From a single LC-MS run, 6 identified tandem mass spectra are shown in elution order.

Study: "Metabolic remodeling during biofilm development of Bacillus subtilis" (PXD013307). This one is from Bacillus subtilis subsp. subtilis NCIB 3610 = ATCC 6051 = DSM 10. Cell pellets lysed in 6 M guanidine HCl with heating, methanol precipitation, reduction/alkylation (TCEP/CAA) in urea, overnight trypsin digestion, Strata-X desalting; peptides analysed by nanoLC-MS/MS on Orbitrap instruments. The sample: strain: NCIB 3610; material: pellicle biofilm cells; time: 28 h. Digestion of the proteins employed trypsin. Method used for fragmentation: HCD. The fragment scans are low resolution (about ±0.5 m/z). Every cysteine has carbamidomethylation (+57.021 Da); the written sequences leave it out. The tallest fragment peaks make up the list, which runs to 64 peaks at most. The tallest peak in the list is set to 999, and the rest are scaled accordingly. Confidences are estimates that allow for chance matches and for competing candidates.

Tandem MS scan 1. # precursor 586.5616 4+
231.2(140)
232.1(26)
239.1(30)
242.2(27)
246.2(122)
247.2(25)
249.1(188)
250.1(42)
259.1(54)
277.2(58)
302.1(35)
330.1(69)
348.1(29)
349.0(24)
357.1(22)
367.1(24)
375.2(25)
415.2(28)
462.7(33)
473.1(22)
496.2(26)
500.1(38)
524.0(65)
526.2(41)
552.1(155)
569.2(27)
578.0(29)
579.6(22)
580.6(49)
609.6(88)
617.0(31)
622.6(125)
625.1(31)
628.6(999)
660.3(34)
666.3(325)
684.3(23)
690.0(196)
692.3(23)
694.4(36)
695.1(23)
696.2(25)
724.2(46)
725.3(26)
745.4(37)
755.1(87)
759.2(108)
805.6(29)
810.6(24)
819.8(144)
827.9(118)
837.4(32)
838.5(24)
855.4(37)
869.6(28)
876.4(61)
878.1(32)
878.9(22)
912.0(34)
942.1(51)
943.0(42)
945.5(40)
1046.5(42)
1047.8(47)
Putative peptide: EFALGATHEEVITSLVRDEVK [99%]
Mass error: +2.3 ppm | Bond coverage: 12 of 20
Labelled peaks:
231.2(140) b4++
232.1(26) ?
239.1(30) ?
242.2(27) ?
246.2(122) y2+
247.2(25) ?
249.1(188) a2+
250.1(42) ?
259.1(54) b2-H2O+
277.2(58) b2+
302.1(35) ?
330.1(69) b3-H2O+
348.1(29) b3+
349.0(24) ?
357.1(22) ?
367.1(24) ?
375.2(25) y3+
415.2(28) ?
462.7(33) ?
473.1(22) ?
496.2(26) ?
500.1(38) ?
524.0(65) ?
526.2(41) ?
552.1(155) y14+++
569.2(27) ?
578.0(29) ?
579.6(22) ?
580.6(49) ?
609.6(88) y16+++
617.0(31) ?
622.6(125) ?
625.1(31) ?
628.6(999) y17+++
660.3(34) ?
666.3(325) y18+++
684.3(23) ?
690.0(196) y19+++
692.3(23) ?
694.4(36) ?
695.1(23) ?
696.2(25) ?
724.2(46) ?
725.3(26) ?
745.4(37) y6+
755.1(87) ?
759.2(108) y13++
805.6(29) ?
810.6(24) ?
819.8(144) ?
827.9(118) y14++
837.4(32) ?
838.5(24) ?
855.4(37) ?
869.6(28) ?
876.4(61) ?
878.1(32) y15++
878.9(22) ?
912.0(34) ?
942.1(51) y17++
943.0(42) ?
945.5(40) y8+
1046.5(42) y9+
1047.8(47) ?

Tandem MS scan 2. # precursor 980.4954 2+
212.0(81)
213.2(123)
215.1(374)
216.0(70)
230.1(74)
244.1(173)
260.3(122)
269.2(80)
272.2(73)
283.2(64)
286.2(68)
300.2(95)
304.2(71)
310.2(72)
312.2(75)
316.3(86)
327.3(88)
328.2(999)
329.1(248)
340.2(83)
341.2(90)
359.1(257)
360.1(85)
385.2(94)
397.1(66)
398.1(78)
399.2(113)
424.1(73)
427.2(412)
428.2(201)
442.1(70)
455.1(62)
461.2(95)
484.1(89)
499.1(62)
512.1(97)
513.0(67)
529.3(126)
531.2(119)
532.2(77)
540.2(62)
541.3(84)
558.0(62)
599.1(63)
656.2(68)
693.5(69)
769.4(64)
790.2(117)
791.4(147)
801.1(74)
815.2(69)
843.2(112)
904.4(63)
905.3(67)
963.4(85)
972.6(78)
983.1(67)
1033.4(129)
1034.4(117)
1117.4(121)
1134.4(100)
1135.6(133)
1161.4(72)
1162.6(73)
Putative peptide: DVIVIGGGDTGADCVATALR [99%]
Mass error: +1.6 ppm | Bond coverage: 10 of 19
Labelled peaks:
212.0(81) ?
213.2(123) ?
215.1(374) b2+
216.0(70) ?
230.1(74) ?
244.1(173) ?
260.3(122) ?
269.2(80) ?
272.2(73) ?
283.2(64) ?
286.2(68) ?
300.2(95) a3+
304.2(71) ?
310.2(72) b3-H2O+
312.2(75) ?
316.3(86) ?
327.3(88) ?
328.2(999) b3+
329.1(248) ?
340.2(83) ?
341.2(90) y3-H2O+
359.1(257) y3+
360.1(85) y3+ 13C
385.2(94) ?
397.1(66) ?
398.1(78) ?
399.2(113) a4+
424.1(73) ?
427.2(412) b4+
428.2(201) ?
442.1(70) y4-H2O+
455.1(62) ?
461.2(95) ?
484.1(89) ?
499.1(62) ?
512.1(97) ?
513.0(67) ?
529.3(126) ?
531.2(119) y5+
532.2(77) ?
540.2(62) b5+
541.3(84) ?
558.0(62) ?
599.1(63) ?
656.2(68) ?
693.5(69) ?
769.4(64) ?
790.2(117) y7+
791.4(147) ?
801.1(74) ?
815.2(69) ?
843.2(112) ?
904.4(63) ?
905.3(67) y8+
963.4(85) ?
972.6(78) ?
983.1(67) ?
1033.4(129) y10+
1034.4(117) ?
1117.4(121) y11-NH3+
1134.4(100) y11+
1135.6(133) ?
1161.4(72) ?
1162.6(73) ?

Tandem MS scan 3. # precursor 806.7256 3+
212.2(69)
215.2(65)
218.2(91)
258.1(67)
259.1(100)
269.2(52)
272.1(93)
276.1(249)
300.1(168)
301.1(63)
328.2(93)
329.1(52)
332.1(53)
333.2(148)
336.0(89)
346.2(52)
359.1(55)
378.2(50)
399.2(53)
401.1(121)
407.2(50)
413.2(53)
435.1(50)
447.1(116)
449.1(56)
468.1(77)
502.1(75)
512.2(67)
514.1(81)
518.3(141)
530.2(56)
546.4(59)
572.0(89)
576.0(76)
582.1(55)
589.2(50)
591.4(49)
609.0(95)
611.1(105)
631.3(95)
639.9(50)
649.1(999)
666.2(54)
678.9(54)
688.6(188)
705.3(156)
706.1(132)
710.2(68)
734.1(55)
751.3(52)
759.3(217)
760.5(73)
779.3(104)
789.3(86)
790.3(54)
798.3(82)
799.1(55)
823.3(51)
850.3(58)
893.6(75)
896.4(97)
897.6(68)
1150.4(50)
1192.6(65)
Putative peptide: M(ox)QGYDVLWLPGMDHAGIATQAK [99%]
Mass error: +1.7 ppm | Bond coverage: 16 of 21
Labelled peaks:
212.2(69) ?
215.2(65) ?
218.2(91) y2+
258.1(67) b2-H2O+
259.1(100) b2-NH3+
269.2(52) ?
272.1(93) ?
276.1(249) b2+
300.1(168) ?
301.1(63) ?
328.2(93) y3-H2O+
329.1(52) ?
332.1(53) ?
333.2(148) b3+
336.0(89) ?
346.2(52) y3+
359.1(55) ?
378.2(50) ?
399.2(53) ?
401.1(121) ?
407.2(50) ?
413.2(53) ?
435.1(50) ?
447.1(116) y4+
449.1(56) ?
468.1(77) ?
502.1(75) ?
512.2(67) ?
514.1(81) ?
518.3(141) y5+
530.2(56) ?
546.4(59) ?
572.0(89) y11++
576.0(76) ?
582.1(55) ?
589.2(50) ?
591.4(49) ?
609.0(95) ?
611.1(105) b5+
631.3(95) y6+
639.9(50) ?
649.1(999) y13++
666.2(54) ?
678.9(54) ?
688.6(188) y7+
705.3(156) y14++
706.1(132) ?
710.2(68) b6+
734.1(55) ?
751.3(52) ?
759.3(217) y8+
760.5(73) ?
779.3(104) ?
789.3(86) ?
790.3(54) ?
798.3(82) y15++
799.1(55) ?
823.3(51) b7+
850.3(58) ?
893.6(75) ?
896.4(97) y9+
897.6(68) ?
1150.4(50) ?
1192.6(65) ?

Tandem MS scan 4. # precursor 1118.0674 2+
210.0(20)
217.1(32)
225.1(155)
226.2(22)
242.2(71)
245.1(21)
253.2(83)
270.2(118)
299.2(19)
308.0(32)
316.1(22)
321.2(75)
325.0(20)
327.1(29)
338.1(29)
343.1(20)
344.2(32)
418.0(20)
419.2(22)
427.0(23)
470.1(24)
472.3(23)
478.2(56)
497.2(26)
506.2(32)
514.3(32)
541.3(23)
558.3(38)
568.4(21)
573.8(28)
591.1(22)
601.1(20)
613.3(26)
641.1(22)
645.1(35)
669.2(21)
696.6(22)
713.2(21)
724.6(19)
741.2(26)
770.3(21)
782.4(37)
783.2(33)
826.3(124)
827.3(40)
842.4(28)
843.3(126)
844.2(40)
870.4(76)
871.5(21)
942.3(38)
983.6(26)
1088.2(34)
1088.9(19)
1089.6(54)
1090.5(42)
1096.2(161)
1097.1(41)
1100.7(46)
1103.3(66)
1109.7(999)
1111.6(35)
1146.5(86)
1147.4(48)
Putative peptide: RLPFVQEFEFVPTSGYYR [99%]
Mass error: +1.9 ppm | Bond coverage: 10 of 17
Labelled peaks:
210.0(20) ?
217.1(32) ?
225.1(155) ?
226.2(22) ?
242.2(71) a2+
245.1(21) ?
253.2(83) b2-NH3+
270.2(118) b2+
299.2(19) ?
308.0(32) ?
316.1(22) ?
321.2(75) y2-NH3+
325.0(20) ?
327.1(29) ?
338.1(29) y2+
343.1(20) ?
344.2(32) ?
418.0(20) ?
419.2(22) ?
427.0(23) ?
470.1(24) ?
472.3(23) ?
478.2(56) ?
497.2(26) b4-NH3+
506.2(32) ?
514.3(32) b4+
541.3(23) ?
558.3(38) y4+
568.4(21) ?
573.8(28) ?
591.1(22) ?
601.1(20) ?
613.3(26) b5+
641.1(22) ?
645.1(35) y5+
669.2(21) ?
696.6(22) ?
713.2(21) ?
724.6(19) ?
741.2(26) ?
770.3(21) ?
782.4(37) ?
783.2(33) ?
826.3(124) y7-NH3+
827.3(40) y7-NH3+ 13C
842.4(28) a7+
843.3(126) y7+
844.2(40) y7+ 13C
870.4(76) b7+
871.5(21) b7+ 13C
942.3(38) y8+
983.6(26) ?
1088.2(34) ?
1088.9(19) ?
1089.6(54) y9+
1090.5(42) y9+ 13C
1096.2(161) ?
1097.1(41) ?
1100.7(46) ?
1103.3(66) ?
1109.7(999) ?
1111.6(35) ?
1146.5(86) b9+
1147.4(48) b9+ 13C

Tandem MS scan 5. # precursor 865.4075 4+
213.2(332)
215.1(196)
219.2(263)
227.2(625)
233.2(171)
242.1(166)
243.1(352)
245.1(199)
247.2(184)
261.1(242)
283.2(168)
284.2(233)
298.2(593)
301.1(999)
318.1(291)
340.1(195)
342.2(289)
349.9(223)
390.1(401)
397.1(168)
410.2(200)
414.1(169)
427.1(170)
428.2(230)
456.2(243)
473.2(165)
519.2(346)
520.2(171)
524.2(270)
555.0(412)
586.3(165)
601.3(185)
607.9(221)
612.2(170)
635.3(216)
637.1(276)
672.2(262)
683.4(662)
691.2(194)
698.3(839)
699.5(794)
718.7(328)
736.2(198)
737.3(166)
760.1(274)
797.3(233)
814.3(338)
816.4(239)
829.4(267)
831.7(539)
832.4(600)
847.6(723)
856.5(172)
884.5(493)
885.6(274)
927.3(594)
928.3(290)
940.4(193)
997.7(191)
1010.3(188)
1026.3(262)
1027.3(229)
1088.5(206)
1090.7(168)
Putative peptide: NGEIPFFTGIDSPYEEPEAPELVLDSGQHDR [99%]
Mass error: +1.7 ppm | Bond coverage: 11 of 30
Labelled peaks:
213.2(332) ?
215.1(196) ?
219.2(263) ?
227.2(625) ?
233.2(171) ?
242.1(166) ?
243.1(352) ?
245.1(199) ?
247.2(184) ?
261.1(242) ?
283.2(168) ?
284.2(233) ?
298.2(593) ?
301.1(999) b3+
318.1(291) ?
340.1(195) ?
342.2(289) ?
349.9(223) ?
390.1(401) ?
397.1(168) b4-NH3+
410.2(200) y3-NH3+
414.1(169) b4+
427.1(170) y3+
428.2(230) ?
456.2(243) ?
473.2(165) ?
519.2(346) ?
520.2(171) ?
524.2(270) ?
555.0(412) y4+
586.3(165) ?
601.3(185) ?
607.9(221) ?
612.2(170) y5+
635.3(216) ?
637.1(276) ?
672.2(262) ?
683.4(662) y12++
691.2(194) ?
698.3(839) ?
699.5(794) ?
718.7(328) y13++
736.2(198) ?
737.3(166) ?
760.1(274) ?
797.3(233) y7-NH3+
814.3(338) y7+
816.4(239) ?
829.4(267) ?
831.7(539) ?
832.4(600) y15++
847.6(723) ?
856.5(172) ?
884.5(493) ?
885.6(274) ?
927.3(594) y8+
928.3(290) y8+ 13C
940.4(193) ?
997.7(191) ?
1010.3(188) ?
1026.3(262) y9+
1027.3(229) ?
1088.5(206) ?
1090.7(168) ?

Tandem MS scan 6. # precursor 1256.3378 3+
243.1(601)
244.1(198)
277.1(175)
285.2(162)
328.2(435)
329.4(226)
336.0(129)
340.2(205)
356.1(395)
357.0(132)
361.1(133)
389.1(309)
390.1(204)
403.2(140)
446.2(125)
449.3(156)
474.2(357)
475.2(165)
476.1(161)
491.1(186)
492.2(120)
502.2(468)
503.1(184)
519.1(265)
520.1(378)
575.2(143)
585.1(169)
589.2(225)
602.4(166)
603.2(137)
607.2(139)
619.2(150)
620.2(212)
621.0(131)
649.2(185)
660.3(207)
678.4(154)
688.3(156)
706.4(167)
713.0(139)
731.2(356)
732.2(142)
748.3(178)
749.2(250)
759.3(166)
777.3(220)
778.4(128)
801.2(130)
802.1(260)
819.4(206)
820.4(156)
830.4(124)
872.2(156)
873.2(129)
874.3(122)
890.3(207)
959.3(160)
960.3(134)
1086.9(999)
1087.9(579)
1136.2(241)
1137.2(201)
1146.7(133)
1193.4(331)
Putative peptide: AGNLYTQAASATAYLVPEILSIEEDKLQQFILEK [90%]
Mass error: +5.3 ppm | Bond coverage: 14 of 33
Labelled peaks:
243.1(601) b3+
244.1(198) ?
277.1(175) ?
285.2(162) ?
328.2(435) ?
329.4(226) ?
336.0(129) ?
340.2(205) ?
356.1(395) b4+
357.0(132) b4+ 13C
361.1(133) ?
389.1(309) y3+
390.1(204) ?
403.2(140) ?
446.2(125) ?
449.3(156) ?
474.2(357) ?
475.2(165) ?
476.1(161) ?
491.1(186) ?
492.2(120) ?
502.2(468) y4+
503.1(184) y4+ 13C
519.1(265) b5+
520.1(378) ?
575.2(143) ?
585.1(169) ?
589.2(225) ?
602.4(166) ?
603.2(137) ?
607.2(139) ?
619.2(150) ?
620.2(212) b6+
621.0(131) ?
649.2(185) y5+
660.3(207) ?
678.4(154) ?
688.3(156) ?
706.4(167) ?
713.0(139) ?
731.2(356) b7-NH3+
732.2(142) b7-NH3+ 13C
748.3(178) b7+
749.2(250) ?
759.3(166) ?
777.3(220) y6+
778.4(128) y6+ 13C
801.2(130) ?
802.1(260) ?
819.4(206) b8+
820.4(156) ?
830.4(124) ?
872.2(156) ?
873.2(129) ?
874.3(122) ?
890.3(207) b9+
959.3(160) ?
960.3(134) ?
1086.9(999) y18++
1087.9(579) ?
1136.2(241) y19++
1137.2(201) ?
1146.7(133) y9+
1193.4(331) ?